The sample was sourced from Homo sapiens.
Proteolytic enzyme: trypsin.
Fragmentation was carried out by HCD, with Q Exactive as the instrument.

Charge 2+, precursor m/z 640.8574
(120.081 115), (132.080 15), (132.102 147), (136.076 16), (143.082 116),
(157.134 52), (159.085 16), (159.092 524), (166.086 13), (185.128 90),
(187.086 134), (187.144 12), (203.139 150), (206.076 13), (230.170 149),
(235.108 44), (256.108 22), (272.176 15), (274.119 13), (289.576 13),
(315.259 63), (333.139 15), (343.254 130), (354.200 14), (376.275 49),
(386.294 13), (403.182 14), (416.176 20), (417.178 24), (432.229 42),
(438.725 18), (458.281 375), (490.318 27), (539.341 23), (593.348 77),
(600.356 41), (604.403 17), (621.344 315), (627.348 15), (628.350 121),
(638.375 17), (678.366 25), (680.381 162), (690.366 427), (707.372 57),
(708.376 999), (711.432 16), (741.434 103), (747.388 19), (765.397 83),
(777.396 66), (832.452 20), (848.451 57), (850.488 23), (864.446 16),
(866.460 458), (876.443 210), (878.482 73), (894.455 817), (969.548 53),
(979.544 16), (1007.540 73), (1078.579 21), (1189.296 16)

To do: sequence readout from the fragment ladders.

Converting the precursor at m/z 640.8574 (2+) to neutral mass gives 1279.700 Da.

Take a proton (1.007) as the start and read the b series from the N-terminus:
b1 343.254: +342.247 = L/I with the terminal +229.16
b2 458.281: +115.027 = D
b3 621.344: +163.063 = Y
b4 708.376: +87.032 = S
b5 894.455: +186.079 = W
b6 1007.540: +113.085 = L/I
b7 1078.579: +71.039 = A
What is left from the last b ion to MH+ less water: 184.12 = a gap that fits A + L/I (order open)

What the steps support is [TMT6plex]-LDYSWLA<gap 184.12>; they leave the rest open. Leu and Ile weigh the same, so both are written L.

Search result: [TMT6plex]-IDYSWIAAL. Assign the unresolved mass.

184.12 = AL (calculated 184.121)
Calculated mass 1279.702 Da; observed 1279.700 Da.

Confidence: high
Peak labels:
* 132.10 = y1
* 203.14 = y2
* 343.25 = b1
* 458.28 = b2
* 621.34 = b3
* 708.38 = b4
* 894.46 = b5
* 1007.54 = b6
* 1078.58 = b7
* 185.13 = y2-H2O
* 690.37 = b4-H2O
* 876.44 = b5-H2O
* 315.26 = a1
* 593.35 = a3
* 680.38 = a4
* 866.46 = a5
* 979.54 = a6
* 143.08 = internal AA
* 256.11 = internal SW-H2O
* 274.12 = internal SW
* 136.08 = Imm-Y
* 159.09 = Imm-W
* 230.17 = cleaved tag